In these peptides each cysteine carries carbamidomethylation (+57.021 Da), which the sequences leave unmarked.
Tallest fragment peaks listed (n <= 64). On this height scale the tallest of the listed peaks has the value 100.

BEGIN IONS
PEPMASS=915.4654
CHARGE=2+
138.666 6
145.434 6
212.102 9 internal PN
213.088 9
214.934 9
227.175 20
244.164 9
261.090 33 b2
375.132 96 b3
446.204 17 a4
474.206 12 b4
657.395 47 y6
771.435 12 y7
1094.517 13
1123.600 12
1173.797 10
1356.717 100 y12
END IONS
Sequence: MENVPNNIFNPVNISK
Confidence: fairly high, 90%
Elemental formula: C80H128N22O25S
Theoretical neutral mass: 1828.9142 Da
Bonds covered: 5 of 15
Protein match: Arginine-glutamic acid dipeptide repeats protein (LOC113502148, A0A7E5WF69)
Protein positions: 580-595
Observed mass: 1828.916 Da
Residues whose order the peaks leave open: M1-E2, P5-F9, P11-K16

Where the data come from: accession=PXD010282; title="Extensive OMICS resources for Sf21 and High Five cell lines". The study's record names Spodoptera frugiperda and Trichoplusia ni. The sample: strain: High Five; material: cells; extract: tryptic peptides, high pH reversed-phase prefractionated; method: MaxQuant Andromeda peak list, HCD FTMS. Proteins were cut into peptides with trypsin. The software merged each recognised isotope cluster into one peak at charge 1.